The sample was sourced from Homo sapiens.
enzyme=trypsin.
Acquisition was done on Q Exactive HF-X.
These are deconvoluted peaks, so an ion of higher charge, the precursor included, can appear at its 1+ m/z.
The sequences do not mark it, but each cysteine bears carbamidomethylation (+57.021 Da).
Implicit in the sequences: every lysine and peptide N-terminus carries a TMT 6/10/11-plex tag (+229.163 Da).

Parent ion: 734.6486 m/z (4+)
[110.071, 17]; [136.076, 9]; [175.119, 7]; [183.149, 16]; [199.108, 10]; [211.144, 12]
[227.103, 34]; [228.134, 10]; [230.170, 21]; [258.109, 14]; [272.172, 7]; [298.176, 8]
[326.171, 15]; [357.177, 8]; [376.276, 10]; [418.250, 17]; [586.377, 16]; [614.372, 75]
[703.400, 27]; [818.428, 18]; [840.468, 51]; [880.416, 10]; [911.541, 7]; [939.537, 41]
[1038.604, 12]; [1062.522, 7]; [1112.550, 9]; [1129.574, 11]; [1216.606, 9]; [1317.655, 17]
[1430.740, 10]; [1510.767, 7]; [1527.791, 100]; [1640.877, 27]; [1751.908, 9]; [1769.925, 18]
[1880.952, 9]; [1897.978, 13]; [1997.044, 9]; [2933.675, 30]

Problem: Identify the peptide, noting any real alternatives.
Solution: STPVPEVVQELPLTSPVDDFRQPR (0.99)

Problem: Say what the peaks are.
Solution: 175.119 is y1, 272.172 is y2, 703.400 is y5, 818.428 is y6, 1129.574 is y9, 1216.606 is y10, 1317.655 is y11, 1430.740 is y12, 1527.791 is y13, 1640.877 is y14, 1769.925 is y15, 1897.978 is y16, 1997.044 is y17, 418.250 is b2, 614.372 is b4, 840.468 is b6, 939.537 is b7, 1038.604 is b8, 1112.550 is y9-NH3, 1510.767 is y13-NH3, 1751.908 is y15-H2O, 1880.952 is y16-NH3, 586.377 is a4, 911.541 is a7, 183.149 is internal LP-CO, 199.108 is internal TP, 211.144 is internal LP, 227.103 is internal PE, 228.134 is internal VQ, 258.109 is internal QE, 298.176 is internal TPV, 326.171 is internal VPE, 357.177 is internal VQE, 230.170 is intact tag

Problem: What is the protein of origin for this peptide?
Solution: Occludin (OCLN, Q16625), residues 344 to 367.

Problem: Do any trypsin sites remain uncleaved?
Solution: 1 left uncut: after R21.

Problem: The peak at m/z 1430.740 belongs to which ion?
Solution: That's y12 at m/z 1430.740, in other words the last 12 residues (LTSPVDDFRQPR), charge 1+.

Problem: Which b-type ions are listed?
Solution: b2, b4, b6, b7 and b8.